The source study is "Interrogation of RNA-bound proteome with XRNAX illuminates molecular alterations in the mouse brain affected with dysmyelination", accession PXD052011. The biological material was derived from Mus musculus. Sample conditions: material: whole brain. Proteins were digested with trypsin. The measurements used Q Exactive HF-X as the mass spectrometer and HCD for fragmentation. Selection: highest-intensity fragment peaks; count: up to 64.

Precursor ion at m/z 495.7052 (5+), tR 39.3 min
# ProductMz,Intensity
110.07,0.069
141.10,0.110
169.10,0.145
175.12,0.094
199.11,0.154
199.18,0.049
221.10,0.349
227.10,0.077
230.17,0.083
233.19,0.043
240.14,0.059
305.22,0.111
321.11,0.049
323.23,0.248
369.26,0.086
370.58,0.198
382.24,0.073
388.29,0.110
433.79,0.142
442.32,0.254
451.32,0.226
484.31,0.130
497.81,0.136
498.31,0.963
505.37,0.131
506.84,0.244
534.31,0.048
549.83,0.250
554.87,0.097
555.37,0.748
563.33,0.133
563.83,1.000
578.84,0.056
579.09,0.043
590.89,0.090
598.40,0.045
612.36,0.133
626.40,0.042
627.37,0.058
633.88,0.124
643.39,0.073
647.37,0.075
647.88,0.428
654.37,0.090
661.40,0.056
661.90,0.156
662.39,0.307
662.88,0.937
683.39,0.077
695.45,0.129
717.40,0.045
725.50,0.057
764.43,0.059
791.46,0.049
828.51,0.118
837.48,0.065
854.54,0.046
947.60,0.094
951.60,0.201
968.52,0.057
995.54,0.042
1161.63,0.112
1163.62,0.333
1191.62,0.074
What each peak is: int(PA-CO) at 141.10, int(PA) at 169.10, int(PE-CO) at 199.11, int(PE) at 227.10, int(PAA) at 240.14, intact tag at 305.22, b1 2+ at 369.26, y4 3+ at 370.58, b2 2+ at 433.79, y2 2+ at 442.32, y1 at 451.32, b3 2+ at 498.31, y3 2+ at 506.84, y4 2+ at 555.37, b4 2+ at 563.83, y5 2+ at 590.89, b5 2+ at 612.36, y6 2+ at 626.40, b6 2+ at 647.88, b7 2+ at 683.39
Sequences that fit:
#1 [TMTpro]-K[TMTpro]EEMPAAPEK[TMTpro]K[TMTpro]: 0.99
Molecular formula: C86[13C]28H192N18[15N]8O30S
Theoretical neutral mass: 2473.4721 Da
Error: +7.1 ppm
Share of listed intensity explained: 49%
Bond coverage: 10 of 10
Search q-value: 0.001
Protein: Neurofilament heavy polypeptide (Nefh, P19246)
Location: 1011-1021
Organism: Mus musculus
Neutral mass: 2473.490 Da